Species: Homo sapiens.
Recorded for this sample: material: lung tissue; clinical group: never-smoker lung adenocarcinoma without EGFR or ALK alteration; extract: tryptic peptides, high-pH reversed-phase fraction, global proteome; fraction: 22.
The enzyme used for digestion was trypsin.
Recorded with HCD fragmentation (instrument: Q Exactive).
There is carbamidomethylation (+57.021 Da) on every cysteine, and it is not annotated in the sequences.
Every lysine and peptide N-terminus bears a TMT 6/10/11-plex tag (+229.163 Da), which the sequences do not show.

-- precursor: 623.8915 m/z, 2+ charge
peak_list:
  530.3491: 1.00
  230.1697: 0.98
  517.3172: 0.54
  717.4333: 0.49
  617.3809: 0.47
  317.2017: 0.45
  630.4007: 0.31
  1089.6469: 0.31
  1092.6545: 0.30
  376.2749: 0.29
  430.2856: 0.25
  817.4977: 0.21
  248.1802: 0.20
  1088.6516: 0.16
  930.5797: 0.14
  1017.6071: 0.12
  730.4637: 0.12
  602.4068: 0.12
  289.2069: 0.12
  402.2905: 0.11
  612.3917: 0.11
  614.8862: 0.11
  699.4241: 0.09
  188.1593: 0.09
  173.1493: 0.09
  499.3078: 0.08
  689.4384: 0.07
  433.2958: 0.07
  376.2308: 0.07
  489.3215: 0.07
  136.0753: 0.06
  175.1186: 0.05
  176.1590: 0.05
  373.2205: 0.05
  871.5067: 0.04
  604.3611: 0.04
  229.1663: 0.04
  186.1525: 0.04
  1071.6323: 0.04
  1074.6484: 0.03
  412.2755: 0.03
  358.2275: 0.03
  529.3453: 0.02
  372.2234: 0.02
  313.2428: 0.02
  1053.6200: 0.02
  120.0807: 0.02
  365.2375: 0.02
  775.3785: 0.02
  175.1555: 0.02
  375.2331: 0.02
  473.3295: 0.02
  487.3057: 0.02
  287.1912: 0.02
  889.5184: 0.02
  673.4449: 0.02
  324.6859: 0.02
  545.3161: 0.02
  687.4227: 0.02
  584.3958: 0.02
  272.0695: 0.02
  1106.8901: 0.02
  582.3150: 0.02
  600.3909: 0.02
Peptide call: SLSLSPGK, 0.99
Calculated monoisotopic mass: 1245.7698 Da | Intensity explained: 74% | Bonds covered: 7 of 7 | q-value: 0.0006 | Protein: Immunoglobulin gamma-1 heavy chain (P0DOX5) | Residues: 442-449 | Organism: Homo sapiens | Residues whose order the peaks leave open: none
Peaks accounted for: 230.1697 -> tag ion | 289.2069 -> a1 | 317.2017 -> b1 | 376.2749 -> y1 | 402.2905 -> a2 | 412.2755 -> b2-18 | 430.2856 -> b2 | 433.2958 -> y2 | 489.3215 -> a3 | 499.3078 -> b3-18 | 517.3172 -> b3 | 530.3491 -> y3 | 602.4068 -> a4 | 612.3917 -> b4-18 | 614.8862 -> precursor-18^2 | 617.3809 -> y4 | 630.4007 -> b4 | 689.4384 -> a5 | 699.4241 -> b5-18 | 717.4333 -> b5 | 730.4637 -> y5 | 817.4977 -> y6 | 871.5067 -> b7 | 930.5797 -> y7